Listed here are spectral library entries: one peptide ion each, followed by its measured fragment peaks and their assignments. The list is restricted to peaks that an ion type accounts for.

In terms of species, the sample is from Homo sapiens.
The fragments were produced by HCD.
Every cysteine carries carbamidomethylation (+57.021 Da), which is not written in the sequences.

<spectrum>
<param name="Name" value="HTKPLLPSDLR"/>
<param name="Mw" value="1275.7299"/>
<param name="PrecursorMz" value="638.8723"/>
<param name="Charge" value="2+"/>
<peak_mz>110.072 158.093 175.119 183.150 211.119 211.144 212.142 221.103 230.150 239.114 288.203 349.199 367.208 455.775 519.815 570.286 587.314 629.866 690.423 700.398 813.482 910.537 971.522 989.544 1038.633 1139.677</peak_mz>
<rel>29 1 8 2 8 5 2 2 8 55 60 19 9 3 7 2 16 35 3 9 3 100 3 10 30 8</rel>
<ann>"imm(H)" "y1-NH3" "y1" "int PL-CO" "a2" "int PL" "int TK-H2O" "b2-H2O" "int TK" "b2" "y2" "b3-H2O" "b3" "y8^2" "y9^2" "y5-NH3" "y5" "prec-H2O^2" "b6" "y6" "y7" "y8" "b9-H2O" "b9" "y9" "y10"</ann>
</spectrum>
Confidence: 0.99

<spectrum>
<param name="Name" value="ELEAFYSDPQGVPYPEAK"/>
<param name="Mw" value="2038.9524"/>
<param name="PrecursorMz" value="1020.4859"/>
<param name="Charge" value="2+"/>
<peak_mz>102.056 120.081 129.103 136.075 197.128 201.088 215.139 218.151 225.124 226.120 227.104 243.134 348.156 354.166 372.178 425.203 443.213 444.246 704.362 753.346 1085.560 1200.599 1287.601 1450.663 1597.764</peak_mz>
<rel>7 5 5 8 5 21 16 9 7 6 5 23 5 17 7 21 9 60 100 5 47 6 17 20 9</rel>
<ann>"a1" "imm(F)" "y1-H2O" "imm(Y)" "int VP" "int EA" "a2" "y2" "b2-H2O" "int PQ" "int PE" "b2" "int EAF" "b3-H2O" "b3" "b4-H2O" "b4" "y4" "y6" "b6" "y10" "y11" "y12" "y13" "y14"</ann>
</spectrum>
Confidence: 0.99

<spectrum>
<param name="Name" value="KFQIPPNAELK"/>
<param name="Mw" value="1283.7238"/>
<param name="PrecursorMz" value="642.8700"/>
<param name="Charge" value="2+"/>
<peak_mz>120.081 129.103 130.087 147.113 258.161 260.198 309.157 380.194 386.221 387.200 404.230 489.319 499.303 509.237 517.314 622.321 671.373 750.420 768.429 881.515 992.545 1025.544 1156.639</peak_mz>
<rel>31 48 8 13 12 9 7 7 10 8 5 11 6 21 13 14 11 10 100 11 8 6 6</rel>
<ann>"imm(F)" "y1-H2O" "y1-NH3" "y1" "b2-H2O" "y2" "int PPN" "int PPNA" "b3-H2O" "b3-NH3" "b3" "a4" "b4-H2O" "int PPNAE" "b4" "int PPNAEL" "y6" "y7-H2O" "y7" "y8" "y9-NH3" "b9" "y10"</ann>
</spectrum>
Confidence: 0.99

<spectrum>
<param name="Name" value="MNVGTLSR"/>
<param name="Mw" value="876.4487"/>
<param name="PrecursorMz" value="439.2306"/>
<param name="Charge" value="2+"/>
<peak_mz>175.118 186.123 214.118 218.095 229.063 245.123 246.090 258.146 262.150 307.683 317.164 328.131 345.156 358.205 365.196 375.234 385.152 430.717 476.280 515.292 533.302 614.359 632.370 728.403 729.388 746.412</peak_mz>
<rel>8 8 4 5 15 6 59 1 6 2 1 3 4 3 1 11 2 3 20 9 100 4 71 2 11 38</rel>
<ann>"y1" "int NV-CO" "int NV" "a2" "b2-NH3" "y2-NH3" "b2" "int VGT" "y2" "y6-H2O^2" "a3" "b3-NH3" "b3" "y3-NH3" "y7-NH3^2" "y3" "b4-NH3" "prec-NH3^2" "y4" "y5-H2O" "y5" "y6-H2O" "y6" "y7-H2O" "y7-NH3" "y7"</ann>
</spectrum>
Confidence: 0.99